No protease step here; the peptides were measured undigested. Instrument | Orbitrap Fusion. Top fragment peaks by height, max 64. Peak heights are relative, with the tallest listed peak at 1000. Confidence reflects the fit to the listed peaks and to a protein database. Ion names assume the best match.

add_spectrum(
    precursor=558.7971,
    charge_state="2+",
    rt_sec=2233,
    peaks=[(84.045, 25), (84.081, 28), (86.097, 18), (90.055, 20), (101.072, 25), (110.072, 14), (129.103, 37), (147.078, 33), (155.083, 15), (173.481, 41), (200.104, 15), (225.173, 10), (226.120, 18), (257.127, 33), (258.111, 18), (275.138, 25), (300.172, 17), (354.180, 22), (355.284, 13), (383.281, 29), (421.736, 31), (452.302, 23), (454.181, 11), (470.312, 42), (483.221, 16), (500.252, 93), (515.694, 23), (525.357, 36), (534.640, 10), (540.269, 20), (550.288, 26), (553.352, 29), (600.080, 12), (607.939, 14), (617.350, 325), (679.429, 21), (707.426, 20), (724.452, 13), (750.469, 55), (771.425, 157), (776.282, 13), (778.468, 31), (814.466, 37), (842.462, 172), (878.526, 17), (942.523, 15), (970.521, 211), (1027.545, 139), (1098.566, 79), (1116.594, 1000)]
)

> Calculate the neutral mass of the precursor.
The m/z less the proton mass (1.00728), all multiplied by 2, is 1115.580 Da.

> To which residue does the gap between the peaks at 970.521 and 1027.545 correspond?
A residue mass of 57.021, that of glycine (G), matches the observed gap of 57.024.

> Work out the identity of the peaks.
84.045 = immonium Q-17, 86.097 = immonium L/I, 90.055 = y1, 101.072 = immonium Q, 147.078 = y2, 155.083 = int. PG, 200.104 = int. AQ, 226.120 = int. PGA, 257.127 = y3-18, 258.111 = y3-17, 275.138 = y3, 300.172 = b5-18^2, 354.180 = int. PGAQ, 355.284 = a3, 383.281 = b3, 421.736 = b8^2, 452.302 = b4-18, 470.312 = b4, 483.221 = y6-17, 500.252 = y6, 550.288 = precursor-17^2, 553.352 = b5-64, 617.350 = b5, 707.426 = b7-64, 771.425 = b7, 778.468 = b8-64, 814.466 = a8, 842.462 = b8, 942.523 = a9, 970.521 = b9, 1027.545 = b10, 1116.594 = precursor

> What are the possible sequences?
#1 RLLSM[+15.9949]PGAQGA | confident